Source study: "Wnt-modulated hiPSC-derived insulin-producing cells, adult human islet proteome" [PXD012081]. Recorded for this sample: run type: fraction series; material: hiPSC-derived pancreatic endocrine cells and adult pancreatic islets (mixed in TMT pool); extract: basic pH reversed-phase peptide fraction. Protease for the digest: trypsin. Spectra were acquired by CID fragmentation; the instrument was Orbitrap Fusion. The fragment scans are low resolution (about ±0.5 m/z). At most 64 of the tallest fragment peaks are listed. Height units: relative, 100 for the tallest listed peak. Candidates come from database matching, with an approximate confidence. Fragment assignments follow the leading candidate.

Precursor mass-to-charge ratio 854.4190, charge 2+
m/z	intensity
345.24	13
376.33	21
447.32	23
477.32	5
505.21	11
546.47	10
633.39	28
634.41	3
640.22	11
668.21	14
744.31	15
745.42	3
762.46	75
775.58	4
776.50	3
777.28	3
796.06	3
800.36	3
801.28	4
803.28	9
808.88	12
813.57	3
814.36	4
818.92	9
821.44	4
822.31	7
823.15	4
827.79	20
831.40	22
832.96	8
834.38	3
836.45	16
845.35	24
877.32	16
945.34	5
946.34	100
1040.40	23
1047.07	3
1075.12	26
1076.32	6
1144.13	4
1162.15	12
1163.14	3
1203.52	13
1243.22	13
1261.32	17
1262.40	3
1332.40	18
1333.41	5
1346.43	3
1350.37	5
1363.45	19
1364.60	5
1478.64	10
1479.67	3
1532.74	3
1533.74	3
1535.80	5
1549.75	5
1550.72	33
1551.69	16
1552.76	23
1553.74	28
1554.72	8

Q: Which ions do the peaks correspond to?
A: {"b5": 946.34, "y5": 762.46, "y4": 633.39, "b6": 1075.12, "precursor-H2O(2+)": 845.35, "y2": 447.32, "y7": 1040.40, "b4": 831.40, "y1": 376.33, "y9": 1363.45, "b9": 1332.40, "b8": 1261.32, "y6": 877.32, "y5-H2O": 744.31, "b3": 668.21, "y8": 1203.52, "b1": 345.24, "b7": 1162.15, "b2": 505.21, "a3": 640.22, "y3": 546.47, "a4": 803.28, "b6 M+1": 1076.32, "b9 M+1": 1333.41, "y9 M+1": 1364.60, "a2": 477.32, "b7 M+1": 1163.14, "b8 M+1": 1262.40, "y9-NH3": 1346.43, "y4 M+1": 634.41}

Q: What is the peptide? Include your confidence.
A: (+229.16)-DC(+57.02)YYDESVAK(+229.16) (firm)

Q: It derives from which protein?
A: Laminin subunit alpha-1 (LAMA1, P25391), residues 335 to 344.

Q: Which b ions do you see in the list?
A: b1, b2, b3, b4, b5, b6, b7, b8 and b9.